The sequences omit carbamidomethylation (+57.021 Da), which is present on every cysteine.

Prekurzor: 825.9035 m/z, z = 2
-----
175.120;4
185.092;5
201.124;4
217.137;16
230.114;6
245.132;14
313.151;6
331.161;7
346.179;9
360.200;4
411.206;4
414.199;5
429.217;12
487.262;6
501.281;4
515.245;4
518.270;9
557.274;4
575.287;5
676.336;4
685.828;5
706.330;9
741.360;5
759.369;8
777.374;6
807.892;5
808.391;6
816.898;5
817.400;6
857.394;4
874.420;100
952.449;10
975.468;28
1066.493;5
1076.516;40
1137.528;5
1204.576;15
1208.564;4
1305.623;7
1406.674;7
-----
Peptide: MLTTQTTPAGMSAANR
Certainty: high, 99%
Modified residues: none
Chemical formula: C66H115N21O24S2
Monoisotopic mass: 1649.7865 Da
Share of listed intensity explained: 56%
Backbone bonds with an ion: 10 of 15
Measured neutral mass: 1649.792 Da
Residues whose order the peaks leave open: M1-L2, P8-A9, G10-M11, S12-A13, A14-N15
Marked peaks:
175.120: y1
360.200: y3
518.270: y5
706.330: y7
975.468: y10
1076.516: y11
1204.576: y12
1305.623: y13
1406.674: y14
245.132: b2
346.179: b3
575.287: b5
676.336: b6
777.374: b7
429.217: b4-H2O
557.274: b5-H2O
759.369: b7-H2O
217.137: a2
816.898: parent-H2O²⁺
230.114: internal TQ
313.151: internal TTQ-H2O
331.161: internal TTQ
817.400: parent-H2O²⁺ 13C

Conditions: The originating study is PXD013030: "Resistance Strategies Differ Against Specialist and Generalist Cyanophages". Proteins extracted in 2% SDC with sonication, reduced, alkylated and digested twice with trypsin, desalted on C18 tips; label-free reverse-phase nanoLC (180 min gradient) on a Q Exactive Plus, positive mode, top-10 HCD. Conditions of this sample: organism: Synechococcus; treatment: cyanophage infection. For digestion, trypsin was used. Fragmentation | HCD.